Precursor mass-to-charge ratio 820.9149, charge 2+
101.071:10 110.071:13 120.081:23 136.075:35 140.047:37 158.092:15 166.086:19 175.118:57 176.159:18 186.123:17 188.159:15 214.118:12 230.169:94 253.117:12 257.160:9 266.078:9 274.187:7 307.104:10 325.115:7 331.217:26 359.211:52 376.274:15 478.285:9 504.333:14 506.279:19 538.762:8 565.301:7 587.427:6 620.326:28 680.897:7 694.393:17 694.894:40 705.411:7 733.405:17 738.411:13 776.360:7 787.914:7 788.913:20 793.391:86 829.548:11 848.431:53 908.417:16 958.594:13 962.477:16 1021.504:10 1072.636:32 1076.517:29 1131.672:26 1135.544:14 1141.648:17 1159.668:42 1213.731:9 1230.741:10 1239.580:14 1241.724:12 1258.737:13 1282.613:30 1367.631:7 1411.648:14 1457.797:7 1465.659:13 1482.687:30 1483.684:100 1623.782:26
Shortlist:
1. (tmt)-EFNLDNNYQVR [very strong, 99%]
PTMs: a TMT 6/10/11-plex tag on the N-terminus
Molecular formula: C69[13C]4H110N19[15N]O23
Error: -0.3 ppm
Protein match: Uncharacterized protein (NEMVEDRAFT_v1g209966, A7SC20)
Ion assignments: 230.169 = intact tag, 793.391 = y(6)+, 175.118 = y(1)+, 848.431 = b(5)+, 359.211 = b(1)+, 136.075 = immonium Y, 1282.613 = y(10)+, 1076.517 = b(7)+, 620.326 = b(3)+, 331.217 = a(1)+, 120.081 = immonium F, 506.279 = b(2)+, 733.405 = b(4)+, 962.477 = b(6)+, 908.417 = y(7)+, 158.092 = y(1)-NH3+, 1135.544 = y(9)+, 1239.580 = b(8)+, 1021.504 = y(8)+, 101.071 = immonium Q, 257.160 = y(2)-NH3+, 478.285 = a(2)+, 705.411 = a(4)+, 776.360 = y(6)-NH3+, 274.187 = y(2)+, 1367.631 = b(9)+

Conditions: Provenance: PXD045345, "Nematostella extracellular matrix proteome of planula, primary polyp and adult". Organism of origin: Nematostella vectensis. Sample details: material: decellularized mesoglea (extracellular matrix). The peptides result from digestion with trypsin. Measured on Q Exactive.